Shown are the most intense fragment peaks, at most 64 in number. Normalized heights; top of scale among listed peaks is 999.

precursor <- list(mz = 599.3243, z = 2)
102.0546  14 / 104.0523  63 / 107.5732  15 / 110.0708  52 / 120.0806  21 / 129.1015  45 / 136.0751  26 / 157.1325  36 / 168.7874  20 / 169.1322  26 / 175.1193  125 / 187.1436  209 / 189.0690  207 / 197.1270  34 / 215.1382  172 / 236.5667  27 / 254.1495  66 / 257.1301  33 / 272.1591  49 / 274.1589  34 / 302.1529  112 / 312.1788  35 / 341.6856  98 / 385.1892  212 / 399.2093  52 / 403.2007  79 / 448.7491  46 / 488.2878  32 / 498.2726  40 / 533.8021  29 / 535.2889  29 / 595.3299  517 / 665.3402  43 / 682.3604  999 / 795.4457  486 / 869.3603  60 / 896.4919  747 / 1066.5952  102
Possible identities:
1) MGITISPVSHR	99%
Modifications: none
Calculated mass: 1196.6336 Da
Precursor error: +0.4 ppm
Intensity explained: 93%
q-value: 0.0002
Observed mass: 1196.634 Da
Fragment matches: y1 175.12 | y2 312.18 | y3 399.21 | y4 498.27 | y5 595.33 | y6 682.36 | y6 2+ 341.69 | y7 795.45 | y8 896.49 | y8 2+ 448.75 | y10 1066.60 | y10 2+ 533.80 | b2 189.07 | b3 302.15 | b4 403.20 | y6-NH3 665.34 | b4-H2O 385.19 | a3 274.16 | int(PV-CO) 169.13 | int(IT-CO) 187.14 | int(PV) 197.13 | int(IT) 215.14 | int(GIT-H2O) 254.15 | int(GIT) 272.16 | imm. M 104.05 | imm. H 110.07

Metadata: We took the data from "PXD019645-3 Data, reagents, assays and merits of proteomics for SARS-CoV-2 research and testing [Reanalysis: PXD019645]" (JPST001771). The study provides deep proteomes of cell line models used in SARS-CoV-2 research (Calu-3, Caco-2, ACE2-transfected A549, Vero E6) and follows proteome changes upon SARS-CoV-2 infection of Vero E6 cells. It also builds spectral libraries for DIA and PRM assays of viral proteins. Conditions of this sample: material: cells. Protein digestion was performed with trypsin. Analysis was carried out on Orbitrap Fusion Lumos.